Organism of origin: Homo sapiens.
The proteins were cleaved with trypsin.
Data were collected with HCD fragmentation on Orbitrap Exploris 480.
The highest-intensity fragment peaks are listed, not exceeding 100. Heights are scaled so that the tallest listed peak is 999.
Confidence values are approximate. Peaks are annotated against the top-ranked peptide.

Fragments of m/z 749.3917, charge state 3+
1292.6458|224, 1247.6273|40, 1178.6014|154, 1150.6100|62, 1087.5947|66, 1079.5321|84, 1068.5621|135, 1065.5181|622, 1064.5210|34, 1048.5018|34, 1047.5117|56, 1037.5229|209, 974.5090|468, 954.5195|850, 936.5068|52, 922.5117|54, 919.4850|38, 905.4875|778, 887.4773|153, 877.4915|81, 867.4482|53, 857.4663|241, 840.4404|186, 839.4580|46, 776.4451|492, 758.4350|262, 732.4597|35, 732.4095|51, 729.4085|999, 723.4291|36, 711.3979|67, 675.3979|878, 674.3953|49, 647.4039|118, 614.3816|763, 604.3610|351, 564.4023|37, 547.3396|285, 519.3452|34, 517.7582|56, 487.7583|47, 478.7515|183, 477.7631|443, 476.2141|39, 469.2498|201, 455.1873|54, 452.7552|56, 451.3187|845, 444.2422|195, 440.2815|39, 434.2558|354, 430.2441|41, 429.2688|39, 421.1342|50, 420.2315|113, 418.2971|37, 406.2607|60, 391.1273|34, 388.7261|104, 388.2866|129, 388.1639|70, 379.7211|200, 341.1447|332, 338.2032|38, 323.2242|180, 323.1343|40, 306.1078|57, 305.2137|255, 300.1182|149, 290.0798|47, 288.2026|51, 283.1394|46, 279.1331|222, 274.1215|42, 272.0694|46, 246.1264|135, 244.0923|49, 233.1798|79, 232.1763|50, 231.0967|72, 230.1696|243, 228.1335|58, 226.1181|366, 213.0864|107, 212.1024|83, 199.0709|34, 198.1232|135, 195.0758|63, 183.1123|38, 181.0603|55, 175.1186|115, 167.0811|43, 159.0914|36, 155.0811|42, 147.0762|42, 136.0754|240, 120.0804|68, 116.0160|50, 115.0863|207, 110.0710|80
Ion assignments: 451.3187 = y1, 614.3816 = y2, 729.4085 = y3, 857.4663 = y4, 954.5195 = y5, 477.7631 = y5++, 1068.5621 = y6, 434.2558 = b1, 547.3396 = b2, 604.3610 = b3, 675.3979 = b4, 776.4451 = b5, 905.4875 = b6, 1065.5181 = b7, 1178.6014 = b8, 1292.6458 = b9, 711.3979 = y3-H2O, 839.4580 = y4-H2O, 840.4404 = y4-NH3, 420.2315 = y4-H2O++, 936.5068 = y5-H2O, 469.2498 = y5-NH3++, 758.4350 = b5-H2O, 887.4773 = b6-H2O, 1047.5117 = b7-H2O, 406.2607 = a1, 519.3452 = a2, 647.4039 = a4, 877.4915 = a6, 1037.5229 = a7, 1150.6100 = a8, 198.1232 = PQ-CO internal, 212.1024 = NP internal, 213.0864 = TE-H2O internal, 226.1181 = PQ internal, 228.1335 = IN internal, 231.0967 = TE internal, 244.0923 = QD internal, 246.1264 = C[Carbamidomethyl]I-CO internal, 272.0694 = EC[Carbamidomethyl]-H2O internal, 274.1215 = C[Carbamidomethyl]I internal, 290.0798 = EC[Carbamidomethyl] internal, 341.1447 = PQD internal, 388.1639 = C[Carbamidomethyl]IN internal, 391.1273 = TEC[Carbamidomethyl] internal, 455.1873 = NPQD internal, 136.0754 = immonium Y, 305.2137 = tag ion
Best match: [TMTpro]-ELGATEC[Carbamidomethyl]INPQDYK[TMTpro]
Match confidence: very high
Also possible: none in contention
Mods: a TMTpro tag on the N-terminus, carbamidomethylation on C7 and a TMTpro tag on K14
Molecular formula: C85[13C]14H158N20[15N]4O32S
Mass error: -0.6 ppm
Share of listed intensity explained: 74%
Bond coverage: 13 of 13
Precursor neutral mass: 2245.153 Da